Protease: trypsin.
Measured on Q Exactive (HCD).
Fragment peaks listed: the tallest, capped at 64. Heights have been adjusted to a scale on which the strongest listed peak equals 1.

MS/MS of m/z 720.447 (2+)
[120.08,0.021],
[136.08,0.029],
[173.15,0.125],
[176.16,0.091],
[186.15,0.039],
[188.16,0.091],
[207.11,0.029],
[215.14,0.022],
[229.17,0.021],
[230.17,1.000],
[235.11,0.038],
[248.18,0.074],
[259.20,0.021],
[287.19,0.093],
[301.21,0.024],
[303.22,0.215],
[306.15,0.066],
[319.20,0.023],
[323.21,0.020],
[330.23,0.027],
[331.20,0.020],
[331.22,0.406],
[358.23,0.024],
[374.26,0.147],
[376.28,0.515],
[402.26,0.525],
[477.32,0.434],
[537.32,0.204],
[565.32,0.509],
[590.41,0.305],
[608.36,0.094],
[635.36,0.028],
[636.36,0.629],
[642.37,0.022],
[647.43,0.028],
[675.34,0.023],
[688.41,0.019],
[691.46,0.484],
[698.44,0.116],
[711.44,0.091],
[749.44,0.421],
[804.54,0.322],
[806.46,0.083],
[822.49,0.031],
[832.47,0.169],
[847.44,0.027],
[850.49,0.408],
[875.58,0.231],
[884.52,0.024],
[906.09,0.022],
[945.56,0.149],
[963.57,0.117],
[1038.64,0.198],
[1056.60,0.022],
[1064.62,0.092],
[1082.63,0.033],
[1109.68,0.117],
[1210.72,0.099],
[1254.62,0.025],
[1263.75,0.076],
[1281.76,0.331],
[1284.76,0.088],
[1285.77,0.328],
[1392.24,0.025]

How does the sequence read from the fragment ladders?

The precursor at m/z 720.447 with charge 2+ has a neutral mass of 1438.879 Da.

y series, read from the C-terminus, starting from water plus a proton (19.018):
y1 376.28: +357.26 = K(+229.16)
y2 477.32: +101.04 = T
y3 590.41: +113.09 = L/I
y4 691.46: +101.05 = T
y5 804.54: +113.08 = L/I
y6 875.58: +71.04 = A
y7 1038.64: +163.06 = Y
y8 1109.68: +71.04 = A
Between the last y ion and the whole peptide (MH+): 330.21 = T with the terminal +229.16

b-ion ladder, read starting at the N-terminus, from a single proton (1.007):
b1 331.22: +330.21 = T with the terminal +229.16
b2 402.26: +71.04 = A
b3 565.32: +163.06 = Y
b4 636.36: +71.04 = A
b5 749.44: +113.08 = L/I
b6 850.49: +101.05 = T
b7 963.57: +113.08 = L/I
b8 1064.62: +101.05 = T
MH+ - H2O - last b ion: 357.26 = K(+229.16)

matched_peptide = (tmt)-TAYALTLTK(tmt); calculated_mass = 1438.880 Da. Telling L from I takes more than these masses.

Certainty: near certain, 99%
Peak assignments:
immonium Y 136.08
int AY-CO 207.11
int LT 215.14
intact tag 230.17
int AY 235.11
a1 303.22
int AYA 306.15
b1 331.22
a2 374.26
y1 376.28
b2 402.26
y2 477.32
a3 537.32
b3 565.32
y3 590.41
a4 608.36
b4 636.36
y4 691.46
parent-H2O++ 711.44
b5 749.44
y5 804.54
a6 822.49
b6-H2O 832.47
b6 850.49
y6 875.58
b7-H2O 945.56
b7 963.57
y7 1038.64
b8 1064.62
y8 1109.68